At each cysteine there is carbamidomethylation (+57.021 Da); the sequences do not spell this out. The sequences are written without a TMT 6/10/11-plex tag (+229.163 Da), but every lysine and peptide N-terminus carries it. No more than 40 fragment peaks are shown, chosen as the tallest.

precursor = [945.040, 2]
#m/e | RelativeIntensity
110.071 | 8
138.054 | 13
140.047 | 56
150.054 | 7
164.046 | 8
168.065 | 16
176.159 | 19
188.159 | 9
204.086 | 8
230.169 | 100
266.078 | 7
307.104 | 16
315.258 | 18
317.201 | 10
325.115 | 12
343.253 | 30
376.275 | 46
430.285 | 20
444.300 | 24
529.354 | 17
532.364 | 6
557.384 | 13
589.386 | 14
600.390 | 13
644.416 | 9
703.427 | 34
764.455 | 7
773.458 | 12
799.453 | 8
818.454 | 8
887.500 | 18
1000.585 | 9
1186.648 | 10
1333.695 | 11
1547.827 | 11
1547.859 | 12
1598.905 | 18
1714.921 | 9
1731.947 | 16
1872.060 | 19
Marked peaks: y1 +K at 376.275; y3 +GV at 532.364; y4 +G at 589.386; y5 +N at 703.427; y6 +D at 818.454; b1 +L at 343.253; b2 +T at 444.300; b3 +L at 557.384; b4 +S at 644.416; b5 +E at 773.458; b6 +N at 887.500; b7 +I at 1000.585; b9 +AD at 1186.648; a1 at 315.258; whole tag at 230.169
Candidate peptides:
1) LTLSENIADNGGVK, probability 0.99
Chemical formula: C76[13C]8H143N19[15N]2O27; Matched intensity: 50%; Backbone bonds with an ion: 12 of 13; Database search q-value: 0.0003; Protein's organism: Nematostella vectensis

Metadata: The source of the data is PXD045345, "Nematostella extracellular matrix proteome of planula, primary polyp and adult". Sample organism: Nematostella vectensis. The sample: material: decellularized mesoglea (extracellular matrix). Protease: trypsin. Note that the instrument was Q Exactive.